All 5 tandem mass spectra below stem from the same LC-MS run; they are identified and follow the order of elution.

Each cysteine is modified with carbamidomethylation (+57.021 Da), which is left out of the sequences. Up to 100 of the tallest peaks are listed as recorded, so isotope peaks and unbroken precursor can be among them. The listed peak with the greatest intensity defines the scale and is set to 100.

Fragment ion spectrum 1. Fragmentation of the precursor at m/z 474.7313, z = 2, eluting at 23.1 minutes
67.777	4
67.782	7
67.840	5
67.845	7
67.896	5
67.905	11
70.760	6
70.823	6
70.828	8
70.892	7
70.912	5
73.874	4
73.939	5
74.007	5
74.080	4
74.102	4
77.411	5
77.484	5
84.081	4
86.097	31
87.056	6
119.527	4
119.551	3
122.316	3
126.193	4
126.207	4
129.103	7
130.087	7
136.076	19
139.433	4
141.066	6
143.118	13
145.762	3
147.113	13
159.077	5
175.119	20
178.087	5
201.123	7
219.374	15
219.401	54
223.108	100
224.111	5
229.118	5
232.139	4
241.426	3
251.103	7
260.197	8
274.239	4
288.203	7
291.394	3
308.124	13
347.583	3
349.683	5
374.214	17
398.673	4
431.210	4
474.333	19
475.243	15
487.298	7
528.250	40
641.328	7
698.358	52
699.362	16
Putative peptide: SYGISHER
How sure: high, 98%
Chemical formula: C40H61N13O14
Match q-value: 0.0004
Explained peaks: 223.108 (a2), 698.358 (y6), 528.250 (y4), 86.097 (immonium L/I), 175.119 (y1), 136.076 (immonium Y), 699.362 (y6 iso1), 308.124 (b3), 251.103 (b2), 641.328 (y5), 201.123 (internal IS), 349.683 (y6++), 224.111 (a2 iso1), 431.210 (y7++)

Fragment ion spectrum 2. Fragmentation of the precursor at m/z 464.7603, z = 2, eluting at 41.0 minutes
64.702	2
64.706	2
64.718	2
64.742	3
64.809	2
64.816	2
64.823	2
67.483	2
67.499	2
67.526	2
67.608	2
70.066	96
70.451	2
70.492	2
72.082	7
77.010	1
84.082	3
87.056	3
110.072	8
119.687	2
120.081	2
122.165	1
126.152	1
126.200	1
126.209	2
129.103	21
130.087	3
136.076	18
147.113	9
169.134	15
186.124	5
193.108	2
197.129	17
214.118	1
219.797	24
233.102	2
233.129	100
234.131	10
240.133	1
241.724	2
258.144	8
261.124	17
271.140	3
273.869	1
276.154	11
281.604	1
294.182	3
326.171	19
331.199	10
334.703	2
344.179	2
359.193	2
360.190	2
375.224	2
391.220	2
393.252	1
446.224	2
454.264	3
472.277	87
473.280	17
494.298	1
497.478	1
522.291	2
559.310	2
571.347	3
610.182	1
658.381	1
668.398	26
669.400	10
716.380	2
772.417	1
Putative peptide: GVNVLDPSK
How sure: fairly high, 90%
Chemical formula: C40H69N11O14
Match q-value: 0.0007
Explained peaks: 70.066 (immonium P), 129.103 (a2), 326.171 (internal LDP), 331.199 (y3), 147.113 (y1), 72.082 (immonium V), 84.082 (immonium K-NH3), 130.087 (y1-NH3), 87.056 (immonium N), 271.140 (b3), 559.310 (y5), 446.224 (y4), 658.381 (y6), 772.417 (y7)
Probably mixed in: PYPVPVEK, charge 2, m/z 464.76; its peaks: 261.124 (b2), 276.154 (y2), 375.224 (y3), 472.277 (y4), 571.347 (y5), 668.398 (y6)

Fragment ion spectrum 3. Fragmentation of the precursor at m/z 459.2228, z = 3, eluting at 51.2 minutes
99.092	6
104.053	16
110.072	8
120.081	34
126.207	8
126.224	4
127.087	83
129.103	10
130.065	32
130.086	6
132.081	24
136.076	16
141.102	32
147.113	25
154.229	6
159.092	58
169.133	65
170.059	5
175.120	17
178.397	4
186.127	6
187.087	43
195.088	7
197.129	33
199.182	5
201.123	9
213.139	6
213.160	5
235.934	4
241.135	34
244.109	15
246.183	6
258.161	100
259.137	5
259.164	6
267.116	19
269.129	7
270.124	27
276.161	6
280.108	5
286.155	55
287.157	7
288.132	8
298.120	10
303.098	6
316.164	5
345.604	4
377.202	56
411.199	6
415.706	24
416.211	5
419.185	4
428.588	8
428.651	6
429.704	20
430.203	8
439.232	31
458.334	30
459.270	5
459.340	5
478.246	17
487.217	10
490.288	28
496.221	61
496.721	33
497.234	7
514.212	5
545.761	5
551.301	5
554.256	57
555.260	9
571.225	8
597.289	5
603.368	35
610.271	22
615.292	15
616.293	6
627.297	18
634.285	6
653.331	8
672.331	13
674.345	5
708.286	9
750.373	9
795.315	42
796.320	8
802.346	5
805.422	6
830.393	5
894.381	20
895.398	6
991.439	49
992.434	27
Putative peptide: VWVPVSHGHGWD
How sure: high, 98%
Chemical formula: C65H86N18O16
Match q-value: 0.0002
Explained peaks: 258.161 (a2), 496.221 (y9++), 159.092 (immonium W), 286.155 (b2), 991.439 (y9), 795.315 (y7), 496.721 (y9++ iso1), 992.434 (y9 iso1), 894.381 (y8), 487.217 (y9-H2O++), 708.286 (y6), 571.225 (y5), 796.320 (y7 iso1), 110.072 (immonium H), 287.157 (b2 iso1), 805.422 (b7), 259.164 (a2 iso1), 514.212 (y4), 545.761 (y10++)

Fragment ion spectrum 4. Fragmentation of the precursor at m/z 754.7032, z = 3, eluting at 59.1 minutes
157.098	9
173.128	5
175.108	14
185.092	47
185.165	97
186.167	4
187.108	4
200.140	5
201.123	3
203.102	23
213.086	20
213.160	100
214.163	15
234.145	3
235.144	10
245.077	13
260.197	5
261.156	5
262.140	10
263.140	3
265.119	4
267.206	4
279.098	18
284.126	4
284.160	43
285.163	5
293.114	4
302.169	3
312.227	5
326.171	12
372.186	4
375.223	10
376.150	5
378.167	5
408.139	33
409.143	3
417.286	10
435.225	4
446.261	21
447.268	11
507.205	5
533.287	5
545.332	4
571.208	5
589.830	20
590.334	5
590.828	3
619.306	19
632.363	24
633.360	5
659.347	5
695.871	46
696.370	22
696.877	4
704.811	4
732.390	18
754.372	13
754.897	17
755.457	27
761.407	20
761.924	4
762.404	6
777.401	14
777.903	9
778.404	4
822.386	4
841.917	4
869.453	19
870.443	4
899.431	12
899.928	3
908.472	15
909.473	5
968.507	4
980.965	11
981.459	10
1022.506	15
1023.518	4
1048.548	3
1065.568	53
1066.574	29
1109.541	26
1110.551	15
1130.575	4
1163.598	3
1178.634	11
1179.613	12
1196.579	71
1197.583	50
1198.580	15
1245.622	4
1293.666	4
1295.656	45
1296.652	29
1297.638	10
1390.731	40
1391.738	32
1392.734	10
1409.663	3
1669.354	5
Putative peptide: TTVYDEYPDLPVHITEQNK
How sure: high, 99%
Chemical formula: C101H152N24O35
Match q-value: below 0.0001
Explained peaks: 1065.568 (y9), 185.092 (b2-H2O), 695.871 (y12++), 284.160 (b3-H2O), 1390.731 (y12), 408.139 (internal YDE), 1391.738 (y12 iso1), 1066.574 (y9 iso1), 203.102 (b2), 696.370 (y12++ iso1), 589.830 (y10++), 869.453 (y7), 619.306 (y5), 732.390 (y6), 175.108 (a2), 777.401 (y13++), 899.431 (y15++), 326.171 (internal PDL), 447.268 (internal LPVH), 1178.634 (y10), 980.965 (y16++), 981.459 (y16++ iso1), 1392.734 (y12 iso2), 777.903 (y13++ iso1), 533.287 (y9++), 659.347 (internal PDLPVH), 376.150 (internal YPD), 261.156 (y2), 285.163 (b3-H2O iso1), 378.167 (internal VYD), 507.205 (internal VYDE), 590.334 (y10++ iso1), 778.404 (y13++ iso2), 696.877 (y12++ iso2), 435.225 (y7++), 1293.666 (y11), 372.186 (y3-NH3), 841.917 (y14++), 968.507 (y8), 1048.548 (y9-NH3), 302.169 (b3), 899.928 (y15++ iso1), 409.143 (internal YDE iso1)
Probably mixed in: VLVSSNFESVALDK, charge 2, m/z 754.40; its peaks: 213.160 (b2), 262.140 (y2), 312.227 (b3), 375.223 (y3), 446.261 (y4), 545.332 (y5), 632.363 (y6), 761.407 (y7), 908.472 (y8), 1109.541 (y10), 1196.579 (y11)

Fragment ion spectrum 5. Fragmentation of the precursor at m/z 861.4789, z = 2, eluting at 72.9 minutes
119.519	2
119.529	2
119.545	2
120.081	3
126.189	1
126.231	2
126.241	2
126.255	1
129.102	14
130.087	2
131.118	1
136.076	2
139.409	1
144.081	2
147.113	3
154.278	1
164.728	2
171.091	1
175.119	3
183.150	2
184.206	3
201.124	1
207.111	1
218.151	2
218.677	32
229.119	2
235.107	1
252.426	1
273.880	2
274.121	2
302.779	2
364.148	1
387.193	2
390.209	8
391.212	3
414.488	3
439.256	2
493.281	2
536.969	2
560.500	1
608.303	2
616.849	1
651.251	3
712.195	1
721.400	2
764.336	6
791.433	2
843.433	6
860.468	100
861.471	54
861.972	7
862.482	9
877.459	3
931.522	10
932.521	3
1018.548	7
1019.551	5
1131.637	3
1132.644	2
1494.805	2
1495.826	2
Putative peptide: KVESFLSPLIDQFAK
How sure: high, 99%
Chemical formula: C81H128N18O23
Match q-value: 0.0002
Explained peaks: 129.102 (y1-H2O), 931.522 (y8), 1018.548 (y9), 1019.551 (y9 iso1), 120.081 (immonium F), 932.521 (y8 iso1), 1131.637 (y10), 147.113 (y1), 608.303 (y5), 439.256 (internal PLID), 1494.805 (y13), 218.151 (y2), 791.433 (b7), 130.087 (y1-NH3), 721.400 (y6), 1132.644 (y10 iso1), 493.281 (y4), 201.124 (y2-NH3)

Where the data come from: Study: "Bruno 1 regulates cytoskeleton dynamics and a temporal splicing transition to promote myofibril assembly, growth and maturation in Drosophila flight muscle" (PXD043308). Source species: Drosophila melanogaster. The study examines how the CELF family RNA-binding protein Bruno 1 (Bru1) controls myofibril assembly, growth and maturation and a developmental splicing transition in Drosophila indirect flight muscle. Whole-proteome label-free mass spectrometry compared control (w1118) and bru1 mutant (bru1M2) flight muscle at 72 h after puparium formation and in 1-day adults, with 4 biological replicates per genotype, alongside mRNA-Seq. Recorded for this sample: material: flight muscle. The proteins underwent trypsin digestion. Which instrument and fragmentation? Q Exactive HF and HCD.